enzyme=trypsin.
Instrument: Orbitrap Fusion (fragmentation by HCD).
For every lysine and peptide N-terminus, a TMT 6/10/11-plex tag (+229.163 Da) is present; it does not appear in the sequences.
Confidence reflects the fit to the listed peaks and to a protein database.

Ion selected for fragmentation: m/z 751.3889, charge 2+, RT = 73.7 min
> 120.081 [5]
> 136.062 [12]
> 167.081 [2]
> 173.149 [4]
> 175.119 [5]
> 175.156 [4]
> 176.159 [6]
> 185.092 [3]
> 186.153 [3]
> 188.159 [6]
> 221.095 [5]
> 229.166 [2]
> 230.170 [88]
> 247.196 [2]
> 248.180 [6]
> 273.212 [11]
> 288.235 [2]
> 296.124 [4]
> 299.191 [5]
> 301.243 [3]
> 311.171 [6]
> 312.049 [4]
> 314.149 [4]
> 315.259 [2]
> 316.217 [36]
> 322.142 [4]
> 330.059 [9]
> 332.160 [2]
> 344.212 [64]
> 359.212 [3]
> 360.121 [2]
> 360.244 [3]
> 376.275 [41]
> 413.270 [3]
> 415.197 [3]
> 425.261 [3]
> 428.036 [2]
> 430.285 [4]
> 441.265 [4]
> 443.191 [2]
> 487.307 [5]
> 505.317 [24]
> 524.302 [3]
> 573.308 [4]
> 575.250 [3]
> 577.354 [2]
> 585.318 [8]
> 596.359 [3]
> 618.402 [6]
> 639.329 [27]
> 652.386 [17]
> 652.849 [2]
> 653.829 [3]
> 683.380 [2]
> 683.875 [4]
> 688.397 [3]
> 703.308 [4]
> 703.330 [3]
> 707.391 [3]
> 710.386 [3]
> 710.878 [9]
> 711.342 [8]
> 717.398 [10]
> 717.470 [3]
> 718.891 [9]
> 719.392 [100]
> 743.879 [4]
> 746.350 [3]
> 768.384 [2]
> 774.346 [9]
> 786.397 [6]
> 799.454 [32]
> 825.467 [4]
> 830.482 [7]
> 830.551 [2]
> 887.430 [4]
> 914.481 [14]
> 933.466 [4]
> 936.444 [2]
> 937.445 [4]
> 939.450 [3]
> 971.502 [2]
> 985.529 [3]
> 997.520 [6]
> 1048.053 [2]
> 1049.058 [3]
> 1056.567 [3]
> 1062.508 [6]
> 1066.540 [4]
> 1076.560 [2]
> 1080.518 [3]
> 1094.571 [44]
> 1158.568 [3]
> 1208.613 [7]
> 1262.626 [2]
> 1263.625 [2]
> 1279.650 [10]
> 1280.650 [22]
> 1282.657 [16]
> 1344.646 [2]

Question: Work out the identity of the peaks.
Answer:
* 376.275 = y1 +K
* 505.317 = y2 +E
* 652.386 = y3 +F
* 799.454 = y4 +F
* 914.481 = y5 +D
* 1158.568 = y7 +PM[Oxidation]
* 344.212 = b1 +N
* 441.265 = b2 +P
* 703.330 = b4 +M[Oxidation]D
* 487.307 = y2-18
* 997.520 = y6-64
* 1094.571 = y7-64
* 524.302 = b3-64
* 639.329 = b4-64
* 786.397 = b5-64
* 933.466 = b6-64
* 1062.508 = b7-64
* 316.217 = a1
* 413.270 = a2
* 719.392 = precursor-64^2
* 360.121 = PM[Oxidation]D internal
* 120.081 = imm F
* 230.170 = tag ion

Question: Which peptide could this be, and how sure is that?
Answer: NPM[Oxidation]DFFEK
Probability correct: 99%
Other candidates: none close

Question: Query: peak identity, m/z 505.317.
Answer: m/z 505.317 is y2: the last 2 residues (EK), charge 1+.

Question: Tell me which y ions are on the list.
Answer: y1, y2, y3, y4, y5 and y7.